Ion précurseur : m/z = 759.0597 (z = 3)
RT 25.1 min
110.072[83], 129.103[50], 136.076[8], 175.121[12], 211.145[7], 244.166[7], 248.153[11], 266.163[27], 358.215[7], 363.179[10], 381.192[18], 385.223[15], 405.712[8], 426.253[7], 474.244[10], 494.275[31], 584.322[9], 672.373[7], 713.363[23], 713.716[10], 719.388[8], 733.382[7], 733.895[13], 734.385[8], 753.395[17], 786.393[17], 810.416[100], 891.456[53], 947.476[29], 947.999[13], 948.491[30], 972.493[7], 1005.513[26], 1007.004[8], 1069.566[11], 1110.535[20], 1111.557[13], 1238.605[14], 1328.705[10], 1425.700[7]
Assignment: HKDLPLFSVQYHPEASPGPR (firm)
Mods: none
Mass error: +1.2 ppm
Cleavages seen: 13 of 19
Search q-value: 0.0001
From protein: Carbamoyl phosphate synthase small chain (carA, A0A1M6BSX3)
Residues: 323-342
Precursor neutral mass: 2274.157 Da
Order not fixed by the main ion series: P5-L6, F7-V9, A15-S16, P17-P19
Ions assigned: imm(H) (110.072), imm(Y) (136.076), y1 (175.121), int LP (211.145), b2-18 (248.153), b2 (266.163), int PLF (358.215), b3-18 (363.179), b3 (381.192), y8^2 (405.712), y4 (426.253), y9^2 (474.244), b4 (494.275), y6 (584.322), int PLFSVQ (672.373), y7 (713.363), b12^2 (733.382), precursor-17^3 (753.395), y14^2 (786.393), y8 (810.416), y16^2 (891.456), y9 (947.476), y17^2 (947.999), y18^2 (1005.513), y19^2 (1069.566), y10 (1110.535), y11 (1238.605), b11 (1328.705)

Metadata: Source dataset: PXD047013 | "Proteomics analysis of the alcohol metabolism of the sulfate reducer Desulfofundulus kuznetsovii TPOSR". Sample from Desulfofundulus sp. TPOSR. The study asks which enzymes a newly isolated thermophilic sulfate reducer uses to oxidise methanol, since its methyl transferase operon is incomplete. Cells were grown with sulfate and methanol, ethanol or lactate as electron donor, in medium with or without cobalt and vitamin B12, and whole-cell proteomes were compared by label-free quantification. The sample: strain: TPOSR (DSM 110707); genome: GCF_011393055.1; material: cells; treatment: lactate (20 mM) as electron donor; time: mid-exponential phase. The proteins underwent trypsin digestion. Acquired on Orbitrap Exploris 480 with HCD.